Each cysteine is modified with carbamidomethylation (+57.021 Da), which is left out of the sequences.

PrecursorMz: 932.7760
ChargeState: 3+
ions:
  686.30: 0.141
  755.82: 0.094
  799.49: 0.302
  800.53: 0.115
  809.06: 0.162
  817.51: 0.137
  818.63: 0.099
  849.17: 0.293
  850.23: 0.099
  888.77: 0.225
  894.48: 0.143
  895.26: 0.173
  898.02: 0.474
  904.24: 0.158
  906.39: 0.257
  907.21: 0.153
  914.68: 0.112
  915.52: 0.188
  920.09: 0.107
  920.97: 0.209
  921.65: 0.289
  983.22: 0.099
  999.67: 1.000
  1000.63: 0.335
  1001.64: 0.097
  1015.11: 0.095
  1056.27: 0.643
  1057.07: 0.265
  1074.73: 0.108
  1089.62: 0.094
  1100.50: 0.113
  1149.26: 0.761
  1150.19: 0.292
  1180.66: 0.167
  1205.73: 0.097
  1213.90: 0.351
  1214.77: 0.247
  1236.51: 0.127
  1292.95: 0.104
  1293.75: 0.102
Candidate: DPGTEWIWDWSSRPEANPPLEWK - 0.90
PTMs: none; Formula: C130H178N32O38; Precursor error: +2.9 ppm; Observed mass: 2795.306 Da; Residues the ladder does not order: D1-P2, G3-T4, S11-R13, P14-K23
Identified fragments:
b(6) 686.30
y(13)^2+ 755.82
b(7) 799.49
b(7) iso1 800.53
b(13)^2+ 809.06
y(14)^2+ 849.17
y(15)^2+ 906.39
y(16)^2+ 999.67
y(17)^2+ 1056.27
b(9) 1100.50
y(18)^2+ 1149.26
y(10) 1180.66
y(19)^2+ 1213.90
y(21)^2+ 1292.95

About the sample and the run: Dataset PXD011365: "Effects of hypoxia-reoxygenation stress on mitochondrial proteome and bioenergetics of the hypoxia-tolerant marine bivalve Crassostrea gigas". Source species: Magallana gigas. Sample details: material: gill mitochondria; extract: phosphoprotein-enriched mitochondrial proteins. Proteins were subjected to digestion with trypsin. The fragment scans are low resolution (about ±0.5 m/z).